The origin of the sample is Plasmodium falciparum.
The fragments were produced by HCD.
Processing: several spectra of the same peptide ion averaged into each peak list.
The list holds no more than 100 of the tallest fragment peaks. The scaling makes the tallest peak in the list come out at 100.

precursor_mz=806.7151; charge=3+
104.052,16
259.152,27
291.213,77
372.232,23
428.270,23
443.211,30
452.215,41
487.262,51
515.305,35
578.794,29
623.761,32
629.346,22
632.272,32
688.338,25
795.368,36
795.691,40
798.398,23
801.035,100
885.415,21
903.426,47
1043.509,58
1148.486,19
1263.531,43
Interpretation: [+144.1021]-NIDSNNTMNDLGNNQNSHK[+144.1021]
Conf.: 99%
Bond coverage: 10 of 18
Order not shown by the fragments: S4-N5, N6-T7, M8-D10, L11-Q15
Interpreted peaks:
* 104.052 = imm. M
* 259.152 = b1
* 291.213 = y1
* 372.232 = b2
* 428.270 = y2
* 487.262 = b3
* 515.305 = y3
* 629.346 = y4
* 688.338 = b5
* 801.035 = precursor-NH3+++
* 885.415 = b7-H2O
* 903.426 = b7
* 1263.531 = b10